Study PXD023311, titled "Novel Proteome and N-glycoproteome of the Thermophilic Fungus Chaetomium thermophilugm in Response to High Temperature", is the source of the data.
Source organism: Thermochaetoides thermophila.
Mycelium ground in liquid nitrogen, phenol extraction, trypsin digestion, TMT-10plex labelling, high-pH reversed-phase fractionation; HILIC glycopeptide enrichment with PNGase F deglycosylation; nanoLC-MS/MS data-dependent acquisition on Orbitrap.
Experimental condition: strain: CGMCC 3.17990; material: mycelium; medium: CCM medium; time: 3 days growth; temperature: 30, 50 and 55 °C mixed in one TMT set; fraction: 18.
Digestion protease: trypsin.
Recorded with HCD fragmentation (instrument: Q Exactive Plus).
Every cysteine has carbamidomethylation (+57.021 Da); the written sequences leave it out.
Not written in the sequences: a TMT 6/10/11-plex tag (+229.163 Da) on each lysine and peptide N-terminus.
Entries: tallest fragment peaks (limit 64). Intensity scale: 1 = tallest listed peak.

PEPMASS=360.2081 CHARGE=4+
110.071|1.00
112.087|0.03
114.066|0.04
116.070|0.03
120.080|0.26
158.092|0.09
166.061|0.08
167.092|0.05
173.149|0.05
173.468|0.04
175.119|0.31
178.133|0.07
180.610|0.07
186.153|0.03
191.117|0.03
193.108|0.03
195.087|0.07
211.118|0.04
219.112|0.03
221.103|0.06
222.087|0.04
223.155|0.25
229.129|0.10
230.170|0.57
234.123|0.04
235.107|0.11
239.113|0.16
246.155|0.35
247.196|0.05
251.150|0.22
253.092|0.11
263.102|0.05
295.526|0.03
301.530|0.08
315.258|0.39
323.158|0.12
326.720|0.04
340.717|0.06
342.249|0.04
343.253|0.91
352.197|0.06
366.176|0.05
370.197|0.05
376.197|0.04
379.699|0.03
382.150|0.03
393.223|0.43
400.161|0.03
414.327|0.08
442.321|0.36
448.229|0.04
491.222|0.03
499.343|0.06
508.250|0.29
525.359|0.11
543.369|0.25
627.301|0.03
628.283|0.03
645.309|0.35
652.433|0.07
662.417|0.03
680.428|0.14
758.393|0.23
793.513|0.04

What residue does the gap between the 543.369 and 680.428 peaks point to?
A residue mass of 137.059, that of histidine (H), matches the observed gap of 137.059.

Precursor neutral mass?
1436.803 Da, which is the difference m/z − 1.00728 multiplied by 4.

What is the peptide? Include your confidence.
  LVTHLHDFAR, probability 99%

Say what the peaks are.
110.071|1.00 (imm(H))
112.087|0.03 (imm(R-NH3))
114.066|0.04 (?)
116.070|0.03 (?)
120.080|0.26 (imm(F))
158.092|0.09 (y1-NH3)
166.061|0.08 (?)
167.092|0.05 (?)
173.149|0.05 (?)
173.468|0.04 (?)
175.119|0.31 (y1)
178.133|0.07 (?)
180.610|0.07 (?)
186.153|0.03 (?)
191.117|0.03 (internal FA-CO)
193.108|0.03 (?)
195.087|0.07 (?)
211.118|0.04 (internal TH-CO)
219.112|0.03 (internal FA)
221.103|0.06 (internal TH-H2O)
222.087|0.04 (?)
223.155|0.25 (internal HL-CO)
229.129|0.10 (y2-NH3)
230.170|0.57 (tag ion)
234.123|0.04 (?)
235.107|0.11 (internal DF-CO)
239.113|0.16 (internal TH)
246.155|0.35 (y2)
247.196|0.05 (?)
251.150|0.22 (internal HL)
253.092|0.11 (internal HD)
263.102|0.05 (internal DF)
295.526|0.03 (?)
301.530|0.08 (?)
315.258|0.39 (a1)
323.158|0.12 (y5 2+)
326.720|0.04 (?)
340.717|0.06 (b4 2+)
342.249|0.04 (?)
343.253|0.91 (b1)
352.197|0.06 (internal THL)
366.176|0.05 (internal LHD)
370.197|0.05 (?)
376.197|0.04 (y3-NH3)
379.699|0.03 (y6 2+)
382.150|0.03 (?)
393.223|0.43 (y3)
400.161|0.03 (internal HDF)
414.327|0.08 (a2)
442.321|0.36 (b2)
448.229|0.04 (y7 2+)
491.222|0.03 (y4-NH3)
499.343|0.06 (?)
508.250|0.29 (y4)
525.359|0.11 (b3-H2O)
543.369|0.25 (b3)
627.301|0.03 (y5-H2O)
628.283|0.03 (y5-NH3)
645.309|0.35 (y5)
652.433|0.07 (a4)
662.417|0.03 (b4-H2O)
680.428|0.14 (b4)
758.393|0.23 (y6)
793.513|0.04 (b5)

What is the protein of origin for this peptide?
Dioxygenase-like protein (CTHT_0012010, G0S117, Chaetomium thermophilum), residues 47 to 56.